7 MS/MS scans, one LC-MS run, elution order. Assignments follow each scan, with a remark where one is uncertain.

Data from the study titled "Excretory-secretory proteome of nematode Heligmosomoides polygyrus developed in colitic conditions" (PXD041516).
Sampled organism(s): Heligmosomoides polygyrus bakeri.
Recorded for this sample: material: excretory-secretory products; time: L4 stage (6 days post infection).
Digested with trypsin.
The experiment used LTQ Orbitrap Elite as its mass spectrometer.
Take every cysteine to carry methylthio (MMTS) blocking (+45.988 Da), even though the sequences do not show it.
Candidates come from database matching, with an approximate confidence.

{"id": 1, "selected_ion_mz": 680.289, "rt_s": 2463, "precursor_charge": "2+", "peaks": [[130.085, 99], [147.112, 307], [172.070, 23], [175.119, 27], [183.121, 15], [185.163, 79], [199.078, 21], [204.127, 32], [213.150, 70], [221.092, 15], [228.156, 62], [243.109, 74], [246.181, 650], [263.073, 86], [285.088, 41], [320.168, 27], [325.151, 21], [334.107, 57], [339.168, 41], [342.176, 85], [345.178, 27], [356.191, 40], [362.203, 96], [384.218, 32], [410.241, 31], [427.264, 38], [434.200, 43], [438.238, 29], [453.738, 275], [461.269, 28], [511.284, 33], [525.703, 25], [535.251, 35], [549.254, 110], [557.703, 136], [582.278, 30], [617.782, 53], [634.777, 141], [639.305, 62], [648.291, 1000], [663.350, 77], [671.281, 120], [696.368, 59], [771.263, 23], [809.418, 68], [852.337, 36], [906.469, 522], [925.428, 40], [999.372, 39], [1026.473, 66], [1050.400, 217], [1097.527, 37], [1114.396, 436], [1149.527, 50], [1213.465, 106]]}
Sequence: M[+15.9949]DATANEVEDVK with a sodium ion in place of a proton (+21.982 Da) (unlocalised)
Estimated probability: 0.90
Fragment matches:
130.085  y1-NH3
147.112  y1
246.181  y2
263.073  b2
334.107  b3
549.254  y10 2+
648.291  precursor-CH4SO 2+
671.281  precursor-H2O 2+
771.263  b7
925.428  y8
999.372  b9
1026.473  y9
1050.400  b10-CH4SO
1097.527  y10
1114.396  b10
1213.465  b11

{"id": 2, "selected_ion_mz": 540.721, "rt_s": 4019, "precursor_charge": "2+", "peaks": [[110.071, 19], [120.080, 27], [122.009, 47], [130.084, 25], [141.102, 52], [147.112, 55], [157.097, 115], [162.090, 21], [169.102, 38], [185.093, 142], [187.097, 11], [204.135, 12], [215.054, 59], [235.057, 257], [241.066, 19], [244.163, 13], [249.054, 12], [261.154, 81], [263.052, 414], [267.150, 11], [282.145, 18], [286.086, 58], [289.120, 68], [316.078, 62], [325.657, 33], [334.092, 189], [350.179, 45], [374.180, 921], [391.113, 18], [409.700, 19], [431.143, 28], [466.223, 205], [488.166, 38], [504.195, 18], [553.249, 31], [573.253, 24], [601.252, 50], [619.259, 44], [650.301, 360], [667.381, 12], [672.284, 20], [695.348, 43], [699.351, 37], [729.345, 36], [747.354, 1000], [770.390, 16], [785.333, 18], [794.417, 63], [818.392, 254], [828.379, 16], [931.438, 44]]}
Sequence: CP[+15.9949]APPSGCIK
Estimated probability: 0.90
Theoretical neutral mass: 1079.4272 Da
Intensity explained: 84%
Fragment matches:
122.009  a1
130.084  y1-NH3
147.112  y1
157.097  int P[+15.9949]A-CO
185.093  int P[+15.9949]A
235.057  a2
263.052  b2
282.145  int P[+15.9949]AP
316.078  b3-H2O
325.657  y6 2+
334.092  b3
374.180  y7 2+
391.113  int PSGC
409.700  y8 2+
431.143  b4
466.223  y4
488.166  int PPSGC
504.195  int PSGCI
553.249  y5
601.252  int PPSGCI
650.301  y6
729.345  y7-H2O
747.354  y7
818.392  y8
931.438  y9

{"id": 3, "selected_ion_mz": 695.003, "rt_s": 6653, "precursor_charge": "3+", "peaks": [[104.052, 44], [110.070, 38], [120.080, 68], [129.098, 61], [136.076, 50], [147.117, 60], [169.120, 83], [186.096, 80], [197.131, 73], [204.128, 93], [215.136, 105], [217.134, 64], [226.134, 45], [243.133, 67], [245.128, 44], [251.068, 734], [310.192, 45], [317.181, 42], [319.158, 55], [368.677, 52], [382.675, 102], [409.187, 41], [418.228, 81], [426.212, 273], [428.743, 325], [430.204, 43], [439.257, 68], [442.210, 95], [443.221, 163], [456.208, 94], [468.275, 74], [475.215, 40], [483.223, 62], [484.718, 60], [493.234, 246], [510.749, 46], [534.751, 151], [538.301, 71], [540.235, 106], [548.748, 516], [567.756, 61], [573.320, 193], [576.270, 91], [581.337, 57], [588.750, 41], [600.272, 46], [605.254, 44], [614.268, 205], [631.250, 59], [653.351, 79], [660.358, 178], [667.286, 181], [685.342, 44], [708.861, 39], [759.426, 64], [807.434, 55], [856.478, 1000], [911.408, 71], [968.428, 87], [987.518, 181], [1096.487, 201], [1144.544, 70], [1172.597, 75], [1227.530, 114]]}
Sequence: [+26.0157]-HKDEMPFGQMPVLEVDGK
Estimated probability: 0.70
Alternatives: none of these 0.30
Fragment matches:
104.052  M immonium
110.070  H immonium
120.080  F immonium
217.134  int PF-CO
243.133  int LE
245.128  int PF
319.158  y3
382.675  b6 2+
418.228  y4
428.743  y8 2+
439.257  int PVLE
456.208  b7 2+
484.718  b8 2+
540.235  b9-NH3 2+
548.748  b9 2+
614.268  b10 2+
653.351  int PVLEVD
660.358  y6
667.286  b5
708.861  y13 2+
759.426  y7
856.478  y8
911.408  b7
968.428  b8
987.518  y9
1096.487  b9
1172.597  y11
1227.530  b10

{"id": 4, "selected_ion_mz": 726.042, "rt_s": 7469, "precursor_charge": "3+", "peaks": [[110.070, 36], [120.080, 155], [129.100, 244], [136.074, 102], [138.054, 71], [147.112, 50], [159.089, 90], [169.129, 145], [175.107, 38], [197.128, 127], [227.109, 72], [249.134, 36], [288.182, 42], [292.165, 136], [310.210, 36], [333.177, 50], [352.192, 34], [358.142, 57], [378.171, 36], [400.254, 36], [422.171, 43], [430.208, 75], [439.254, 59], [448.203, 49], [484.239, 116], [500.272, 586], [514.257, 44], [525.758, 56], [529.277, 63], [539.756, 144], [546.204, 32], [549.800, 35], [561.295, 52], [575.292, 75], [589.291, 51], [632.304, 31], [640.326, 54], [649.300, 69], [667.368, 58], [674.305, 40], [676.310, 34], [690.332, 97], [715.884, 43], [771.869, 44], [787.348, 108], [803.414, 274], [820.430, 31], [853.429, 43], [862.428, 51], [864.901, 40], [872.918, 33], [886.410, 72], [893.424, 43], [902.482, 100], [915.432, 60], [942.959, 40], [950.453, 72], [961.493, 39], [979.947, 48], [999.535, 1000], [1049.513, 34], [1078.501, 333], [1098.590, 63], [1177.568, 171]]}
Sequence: YKPEMPFGQVPVLEIDGQ[+0.9840]K
Estimated probability: 0.90
Theoretical neutral mass: 2175.0922 Da
Intensity explained: 67%
Fragment matches:
120.080  F immonium
136.074  Y immonium
147.112  y1
197.128  int VP
292.165  b2
310.210  int PVL
333.177  y3
358.142  int PEM
430.208  int PFGQ
439.254  int PVLE
448.203  y4
500.272  y9 2+
529.277  int PFGQV
539.756  b9 2+
549.800  y10 2+
561.295  y5
589.291  b10 2+
649.300  b5
667.368  int PVLEID
690.332  y6
715.884  y13 2+
803.414  y7
893.424  b7
902.482  y8
950.453  b8
999.535  y9
1078.501  b9
1098.590  y10
1177.568  b10

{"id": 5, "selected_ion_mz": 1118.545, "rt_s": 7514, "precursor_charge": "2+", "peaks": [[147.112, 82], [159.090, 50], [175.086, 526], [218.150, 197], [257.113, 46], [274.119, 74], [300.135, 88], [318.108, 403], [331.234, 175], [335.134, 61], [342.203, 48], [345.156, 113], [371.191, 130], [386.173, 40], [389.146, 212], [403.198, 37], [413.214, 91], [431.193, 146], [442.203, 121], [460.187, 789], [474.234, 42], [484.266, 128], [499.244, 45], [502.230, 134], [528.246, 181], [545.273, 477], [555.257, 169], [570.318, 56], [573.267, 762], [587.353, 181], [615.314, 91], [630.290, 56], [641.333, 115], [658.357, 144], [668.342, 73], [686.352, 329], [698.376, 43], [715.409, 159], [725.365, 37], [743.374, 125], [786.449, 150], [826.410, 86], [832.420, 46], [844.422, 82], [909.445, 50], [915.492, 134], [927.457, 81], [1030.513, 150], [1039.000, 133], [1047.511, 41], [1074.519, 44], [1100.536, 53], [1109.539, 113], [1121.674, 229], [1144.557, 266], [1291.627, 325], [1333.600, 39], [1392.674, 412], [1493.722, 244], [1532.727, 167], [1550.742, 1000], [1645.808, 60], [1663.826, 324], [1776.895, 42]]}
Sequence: AAW[+15.9949]DLLGTTFNDEAQQQLAK
Estimated probability: 0.90
Theoretical neutral mass: 2235.0808 Da
Intensity explained: 79%
Fragment matches:
147.112  y1
159.090  W immonium
218.150  y2
274.119  int AW[+15.9949]
318.108  int W[+15.9949]D
331.234  y3
342.203  int DLL
345.156  b3
389.146  int AW[+15.9949]D
431.193  int W[+15.9949]DL
460.187  b4
502.230  int AW[+15.9949]DL
545.273  a5
555.257  b5-H2O
573.267  b5
587.353  y5
658.357  a6
668.342  b6-H2O
686.352  b6
698.376  y6-NH3
715.409  y6
725.365  b7-H2O
743.374  b7
786.449  y7
826.410  b8-H2O
832.420  y15 2+
844.422  b8
915.492  y8
927.457  b9-H2O
1030.513  y9
1039.000  y18-NH3 2+
1047.511  y18 2+
1074.519  b10-H2O
1109.539  precursor-H2O 2+
1144.557  y10
1291.627  y11
1392.674  y12
1493.722  y13
1532.727  y14-H2O
1550.742  y14
1645.808  y15-H2O
1663.826  y15

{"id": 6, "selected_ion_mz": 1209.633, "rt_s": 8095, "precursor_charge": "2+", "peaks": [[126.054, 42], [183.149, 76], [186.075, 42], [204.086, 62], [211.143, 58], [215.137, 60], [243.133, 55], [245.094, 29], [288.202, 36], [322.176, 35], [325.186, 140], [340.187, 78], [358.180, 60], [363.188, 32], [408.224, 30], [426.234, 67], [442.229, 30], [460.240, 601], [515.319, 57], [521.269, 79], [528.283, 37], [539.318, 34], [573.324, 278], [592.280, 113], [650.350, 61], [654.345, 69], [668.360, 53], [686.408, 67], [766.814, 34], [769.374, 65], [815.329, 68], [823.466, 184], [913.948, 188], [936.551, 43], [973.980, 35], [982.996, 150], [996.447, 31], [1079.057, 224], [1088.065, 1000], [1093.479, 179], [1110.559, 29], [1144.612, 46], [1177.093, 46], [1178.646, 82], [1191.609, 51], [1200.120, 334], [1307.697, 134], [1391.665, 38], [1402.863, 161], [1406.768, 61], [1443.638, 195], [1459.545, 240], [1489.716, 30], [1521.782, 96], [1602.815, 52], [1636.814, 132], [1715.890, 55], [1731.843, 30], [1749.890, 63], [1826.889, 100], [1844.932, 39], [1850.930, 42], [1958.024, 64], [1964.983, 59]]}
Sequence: ELPINTLDDVENQIHILPSEK with an M+1 precursor
Estimated probability: 0.99
Theoretical neutral mass: 2416.2486 Da
Intensity explained: 69%
Fragment matches:
183.149  int LP-CO
211.143  int LP
215.137  a2
243.133  b2
322.176  b3-H2O
325.186  int PIN
340.187  b3
363.188  y3
426.234  int PINT
442.229  y4-H2O
460.240  y4
539.318  int PINTL
573.324  y5
650.350  b6-H2O
654.345  y11 2+
668.360  b6
686.408  y6
823.466  y7
936.551  y8
973.980  y17-H2O 2+
982.996  y17 2+
1079.057  y19-H2O 2+
1088.065  y19 2+
1110.559  b10
1144.612  y20 2+
1178.646  y10
1200.120  precursor-H2O 2+
1307.697  y11
1406.768  y12
1521.782  y13
1636.814  y14
1731.843  b15
1749.890  y15
1844.932  b16
1850.930  y16
1958.024  b17
1964.983  y17

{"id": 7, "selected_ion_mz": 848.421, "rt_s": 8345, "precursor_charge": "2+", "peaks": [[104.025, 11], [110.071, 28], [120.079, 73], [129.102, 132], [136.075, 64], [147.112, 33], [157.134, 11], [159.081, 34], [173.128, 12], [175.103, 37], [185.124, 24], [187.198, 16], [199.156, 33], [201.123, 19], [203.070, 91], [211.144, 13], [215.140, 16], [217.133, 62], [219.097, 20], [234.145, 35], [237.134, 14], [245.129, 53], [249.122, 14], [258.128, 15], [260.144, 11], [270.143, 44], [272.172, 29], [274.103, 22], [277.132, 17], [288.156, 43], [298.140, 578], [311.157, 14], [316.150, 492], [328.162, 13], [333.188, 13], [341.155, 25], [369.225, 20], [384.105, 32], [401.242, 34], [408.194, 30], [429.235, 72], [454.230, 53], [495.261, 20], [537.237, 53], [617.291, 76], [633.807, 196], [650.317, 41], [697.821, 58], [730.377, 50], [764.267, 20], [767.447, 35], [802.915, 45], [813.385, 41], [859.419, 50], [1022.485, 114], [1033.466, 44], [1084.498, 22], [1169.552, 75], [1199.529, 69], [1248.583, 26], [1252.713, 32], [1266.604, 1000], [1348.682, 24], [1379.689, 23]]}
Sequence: DSLIPFYELYGYSK with an M+1 precursor
Estimated probability: 0.99
Theoretical neutral mass: 1693.8239 Da
Intensity explained: 78%
Fragment matches:
120.079  F immonium
129.102  y1-H2O
136.075  Y immonium
147.112  y1
173.128  int SL-CO
201.123  int SL
211.144  int IP
217.133  int PF-CO
234.145  y2
245.129  int PF
288.156  a3
298.140  b3-H2O
316.150  b3
401.242  a4
408.194  int PFY
429.235  b4
454.230  y4
537.237  int PFYE
617.291  y5
633.807  y10 2+
650.317  int PFYEL
730.377  y6
813.385  int PFYELY
859.419  y7
1022.485  y8
1169.552  y9
1248.583  y10-H2O
1266.604  y10
1379.689  y11